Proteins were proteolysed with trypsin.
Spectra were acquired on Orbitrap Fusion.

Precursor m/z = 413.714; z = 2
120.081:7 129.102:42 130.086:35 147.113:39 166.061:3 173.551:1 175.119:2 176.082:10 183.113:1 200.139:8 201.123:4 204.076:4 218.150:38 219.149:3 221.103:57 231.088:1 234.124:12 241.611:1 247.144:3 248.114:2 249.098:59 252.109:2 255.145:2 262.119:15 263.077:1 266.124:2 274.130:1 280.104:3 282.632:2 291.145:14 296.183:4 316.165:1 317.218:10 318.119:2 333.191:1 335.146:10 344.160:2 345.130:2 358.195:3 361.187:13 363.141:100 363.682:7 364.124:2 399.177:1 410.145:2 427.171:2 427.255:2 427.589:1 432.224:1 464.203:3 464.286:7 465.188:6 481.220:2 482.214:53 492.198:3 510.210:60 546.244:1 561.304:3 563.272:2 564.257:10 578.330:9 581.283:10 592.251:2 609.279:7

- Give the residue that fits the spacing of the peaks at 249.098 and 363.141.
  Spacing 114.043 -> asparagine (N), residue mass 114.043.

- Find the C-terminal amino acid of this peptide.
  It is lysine (K).

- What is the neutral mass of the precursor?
  In daltons, 825.413, from (m/z − 1.00728) × 2.

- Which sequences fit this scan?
  1) [Gln->pyro-Glu]-QHNFVAK 99%

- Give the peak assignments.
  120.081: Imm-F
129.102: y1-H2O
130.086: y1-NH3
147.113: y1
200.139: y2-H2O
201.123: y2-NH3
218.150: y2
219.149: int(FV-CO)
221.103: a2
231.088: b2-H2O
234.124: int(NF-CO)
247.144: int(FV)
249.098: b2
252.109: int(HN)
262.119: int(NF)
317.218: y3
335.146: a3
345.130: b3-H2O
358.195: y6²⁺
361.187: int(NFV)
363.141: b3
399.177: int(HNF)
432.224: int(NFVA)
464.286: y4
482.214: a4
492.198: b4-H2O
510.210: b4
561.304: y5-NH3
578.330: y5
581.283: a5
592.251: b5-NH3
609.279: b5

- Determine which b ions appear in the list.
  b2, b3, b4 and b5.

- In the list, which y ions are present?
  y1, y2, y3, y4, y5 and y6.

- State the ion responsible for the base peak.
  Identity of m/z 363.141: b3 - the first 3 residues (QHN), charge 1+.

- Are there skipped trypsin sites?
  The peptide contains none.